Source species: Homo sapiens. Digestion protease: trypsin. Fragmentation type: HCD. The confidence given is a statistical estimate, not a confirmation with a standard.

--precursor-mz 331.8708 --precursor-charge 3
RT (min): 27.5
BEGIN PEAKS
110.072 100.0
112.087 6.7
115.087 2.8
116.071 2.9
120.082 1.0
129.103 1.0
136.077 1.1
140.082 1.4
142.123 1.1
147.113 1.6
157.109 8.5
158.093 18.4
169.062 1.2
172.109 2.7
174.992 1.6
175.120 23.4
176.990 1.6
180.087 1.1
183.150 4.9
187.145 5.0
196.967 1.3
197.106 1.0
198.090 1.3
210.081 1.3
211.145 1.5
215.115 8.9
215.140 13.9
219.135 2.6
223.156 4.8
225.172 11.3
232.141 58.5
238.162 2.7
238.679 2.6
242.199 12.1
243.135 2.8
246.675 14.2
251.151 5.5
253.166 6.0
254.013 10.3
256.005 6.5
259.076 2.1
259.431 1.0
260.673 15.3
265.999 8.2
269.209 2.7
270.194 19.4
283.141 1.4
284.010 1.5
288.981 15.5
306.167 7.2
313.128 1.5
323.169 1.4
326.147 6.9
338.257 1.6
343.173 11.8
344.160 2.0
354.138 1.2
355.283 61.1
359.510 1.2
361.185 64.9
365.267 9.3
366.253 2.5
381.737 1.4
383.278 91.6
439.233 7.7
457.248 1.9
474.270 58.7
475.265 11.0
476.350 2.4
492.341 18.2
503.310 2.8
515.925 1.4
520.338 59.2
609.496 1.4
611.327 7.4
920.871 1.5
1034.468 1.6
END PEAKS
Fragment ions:
175.12	y1+
232.14	y2+
361.19	y3+
474.27	y4+
611.33	y5+
306.17	y5++
270.19	b2+
383.28	b3+
520.34	b4+
260.67	b4++
381.74	b6++
157.11	y1-H2O+
158.09	y1-NH3+
215.12	y2-NH3+
343.17	y3-H2O+
344.16	y3-NH3+
253.17	b2-NH3+
365.27	b3-H2O+
366.25	b3-NH3+
503.31	b4-NH3+
242.20	a2+
355.28	a3+
492.34	a4+
215.14	LE-CO internal
223.16	LH-CO internal
243.14	LE internal
251.15	LH internal
110.07	imm. H
112.09	imm. R-NH3
Ranked matches:
#1 RLLHLEGR: confident, 99%
Modifications: none
Chemical formula: C43H76N16O11
Calculated mass: 992.5879 Da
Intensity explained: 81%
Bonds covered: 6 of 7
Source protein: Zinc finger protein 398 (ZNF398, Q8TD17)